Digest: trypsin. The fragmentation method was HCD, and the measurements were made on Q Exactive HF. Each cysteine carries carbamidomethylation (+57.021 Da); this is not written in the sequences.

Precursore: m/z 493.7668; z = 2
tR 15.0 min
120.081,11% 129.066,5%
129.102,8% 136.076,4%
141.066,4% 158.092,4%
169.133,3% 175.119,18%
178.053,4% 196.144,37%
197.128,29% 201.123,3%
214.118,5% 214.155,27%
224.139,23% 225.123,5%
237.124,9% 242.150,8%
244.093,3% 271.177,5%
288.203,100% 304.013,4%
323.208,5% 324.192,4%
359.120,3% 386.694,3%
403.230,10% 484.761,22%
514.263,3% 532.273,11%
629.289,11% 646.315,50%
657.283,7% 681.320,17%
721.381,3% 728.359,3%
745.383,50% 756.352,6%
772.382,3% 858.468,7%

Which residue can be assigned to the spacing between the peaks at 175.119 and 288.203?
Observed difference: 113.084. Matching residue: leucine or isoleucine (L/I). Residue mass: 113.084.

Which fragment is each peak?
175.119	y1 +R
288.203	y2 +L
403.230	y3 +D
532.273	y4 +E
646.315	y5 +N
745.383	y6 +V
858.468	y7 +L
242.150	b2 +QL
158.092	y1-NH3
271.177	y2-NH3
514.263	y4-H2O
629.289	y5-NH3
728.359	y6-NH3
224.139	b2-H2O
225.123	b2-NH3
323.208	b3-H2O
324.192	b3-NH3
681.320	b6-H2O
214.155	a2
484.761	precursor-H2O^2+
214.118	internal VN
244.093	internal NE
359.120	internal NED

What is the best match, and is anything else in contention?
QLVNEDLR (0.99)

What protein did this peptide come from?
ATPase family AAA domain-containing protein 3C (ATAD3C, Q5T2N8), residues 26 to 33.

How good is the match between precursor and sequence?
Computed m/z 493.7669, giving -0.2 ppm error.

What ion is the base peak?
The peak at m/z 288.203 is assigned to y2, which represents the last 2 residues (LR), charge 1+.